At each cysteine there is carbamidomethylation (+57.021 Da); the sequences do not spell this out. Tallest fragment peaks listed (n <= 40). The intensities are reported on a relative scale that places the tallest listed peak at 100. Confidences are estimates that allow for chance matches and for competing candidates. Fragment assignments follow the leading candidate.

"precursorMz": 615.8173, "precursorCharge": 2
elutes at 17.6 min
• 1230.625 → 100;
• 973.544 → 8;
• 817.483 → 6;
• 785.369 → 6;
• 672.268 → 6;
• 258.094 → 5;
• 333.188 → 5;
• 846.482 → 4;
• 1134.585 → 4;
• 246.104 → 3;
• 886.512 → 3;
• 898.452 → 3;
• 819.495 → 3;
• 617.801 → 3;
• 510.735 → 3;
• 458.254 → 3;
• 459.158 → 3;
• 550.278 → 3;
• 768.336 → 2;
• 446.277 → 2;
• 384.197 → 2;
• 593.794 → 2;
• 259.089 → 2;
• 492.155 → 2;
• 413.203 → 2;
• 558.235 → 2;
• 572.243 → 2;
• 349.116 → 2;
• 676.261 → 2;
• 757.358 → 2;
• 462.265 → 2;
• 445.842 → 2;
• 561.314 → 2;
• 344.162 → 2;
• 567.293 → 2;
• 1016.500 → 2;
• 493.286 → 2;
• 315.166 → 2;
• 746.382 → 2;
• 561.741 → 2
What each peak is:
b2 258.094
y2 333.188
y3 446.277
b4 459.158
b5 558.235
y9++ 567.293
b6 672.268
b7-NH3 768.336
b7 785.369
y7 886.512
b8 898.452
y8 973.544
p 1230.625
Sequence: PCSNVNILWK (confident)
Mass error: -2.1 ppm; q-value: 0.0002; Neutral mass: 1229.620 Da

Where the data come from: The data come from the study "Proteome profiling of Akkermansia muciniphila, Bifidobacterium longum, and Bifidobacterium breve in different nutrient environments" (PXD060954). Sample: Akkermansia muciniphila ATCC BAA-835. Sample conditions: strain: ATCC BAA-835; treatment: monoculture; medium: BHI base medium; material: cell pellet; time: 24 h. Proteins were cut into peptides with trypsin. Acquisition instrument: timsTOF Pro.